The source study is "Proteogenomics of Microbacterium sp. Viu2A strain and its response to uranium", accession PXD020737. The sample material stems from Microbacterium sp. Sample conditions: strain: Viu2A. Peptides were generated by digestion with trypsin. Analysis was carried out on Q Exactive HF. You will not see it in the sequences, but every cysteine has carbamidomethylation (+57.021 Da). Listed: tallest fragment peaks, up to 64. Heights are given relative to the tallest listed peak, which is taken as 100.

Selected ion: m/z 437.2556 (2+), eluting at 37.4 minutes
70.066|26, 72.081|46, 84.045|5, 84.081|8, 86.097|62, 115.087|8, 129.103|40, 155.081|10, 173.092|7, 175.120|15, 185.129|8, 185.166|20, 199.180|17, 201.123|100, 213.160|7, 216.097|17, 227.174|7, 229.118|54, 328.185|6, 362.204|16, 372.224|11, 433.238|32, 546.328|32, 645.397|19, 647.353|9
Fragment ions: 72.081 -> imm. V; 84.045 -> imm. Q-NH3; 84.081 -> imm. K-NH3; 86.097 -> imm. L/I; 129.103 -> y1-H2O; 185.129 -> internal-IA; 185.166 -> internal-LV-CO; 201.123 -> a2; 213.160 -> internal-LV; 216.097 -> internal-SQ; 229.118 -> b2; 328.185 -> b3; 362.204 -> y3; 433.238 -> y4; 546.328 -> y5; 645.397 -> y6
ID: DLVIASQK
Conf.: 99%
Molecular formula: C38H68N10O13 | Error: -0.1 ppm | Matched intensity: 81% | Cleavages seen: 4 of 7 | Source protein: Carbamoyl phosphate synthase small chain (carA, A0A4Y4B5E5) | Residues whose order the peaks leave open: D1-L2, S6-K8